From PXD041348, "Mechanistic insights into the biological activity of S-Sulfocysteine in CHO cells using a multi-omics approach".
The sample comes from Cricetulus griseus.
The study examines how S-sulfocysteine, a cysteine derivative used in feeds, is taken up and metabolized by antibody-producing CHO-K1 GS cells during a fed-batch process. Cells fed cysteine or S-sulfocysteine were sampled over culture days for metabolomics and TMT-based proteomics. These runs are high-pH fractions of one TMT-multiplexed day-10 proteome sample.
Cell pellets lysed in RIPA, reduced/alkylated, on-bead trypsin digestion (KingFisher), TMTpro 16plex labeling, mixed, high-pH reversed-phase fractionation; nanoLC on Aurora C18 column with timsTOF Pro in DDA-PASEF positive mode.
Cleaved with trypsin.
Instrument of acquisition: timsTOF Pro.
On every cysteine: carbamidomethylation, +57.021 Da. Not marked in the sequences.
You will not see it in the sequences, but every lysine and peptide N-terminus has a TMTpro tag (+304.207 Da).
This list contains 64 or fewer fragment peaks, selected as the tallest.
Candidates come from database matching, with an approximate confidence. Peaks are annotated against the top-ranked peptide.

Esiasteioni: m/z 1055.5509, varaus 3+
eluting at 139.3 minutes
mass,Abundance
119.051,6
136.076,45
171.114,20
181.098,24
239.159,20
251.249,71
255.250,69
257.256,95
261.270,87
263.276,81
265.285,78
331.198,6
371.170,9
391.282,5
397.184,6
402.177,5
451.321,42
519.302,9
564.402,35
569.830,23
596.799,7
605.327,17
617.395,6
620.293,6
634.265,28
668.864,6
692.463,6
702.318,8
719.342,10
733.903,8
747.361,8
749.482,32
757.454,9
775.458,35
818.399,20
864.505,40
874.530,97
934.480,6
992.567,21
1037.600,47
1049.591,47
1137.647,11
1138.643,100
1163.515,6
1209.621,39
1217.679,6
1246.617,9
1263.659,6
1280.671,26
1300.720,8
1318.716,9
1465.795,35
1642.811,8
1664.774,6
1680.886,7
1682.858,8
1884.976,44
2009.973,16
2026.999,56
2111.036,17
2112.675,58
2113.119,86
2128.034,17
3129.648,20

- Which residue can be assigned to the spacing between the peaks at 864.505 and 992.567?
  The spacing comes out at 128.062. That corresponds to glutamine (Q), residue mass 128.059.

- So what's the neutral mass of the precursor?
  Result 3163.631 Da; calc: (m/z − 1.00728) × 3.

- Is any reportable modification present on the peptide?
  No, nothing to report.

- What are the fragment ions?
  y(1) +K 451.321
y(2) +L 564.402
y(3) +Q 692.463
y(4) +G 749.482
y(5) +D 864.505
y(6) +Q 992.567
y(7) +G 1049.591
y(8) +C 1209.621
y(9) +A 1280.671
y(15) 2026.999
y(16) +T 2128.034
b(3) +QAL 617.395
b(5) +SA 775.458
b(6) +V 874.530
b(7) +Y 1037.600
b(8) +T 1138.643
b(14) 1884.976
y(8)-NH3++ 596.799
y(15)-NH3 2009.973
y(16)-NH3 2111.036
b(5)-H2O 757.454
b(9)-H2O 1217.679
b(10)-H2O 1318.716
b(11)-H2O 1465.795
int(AV) 171.114
int(CQL) 402.177
int(PTFCQ) 634.265
imm. Y 136.076

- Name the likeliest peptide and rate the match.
  QALSAVYTPTFCQLACGQDGQLK
Chance of being right: 99%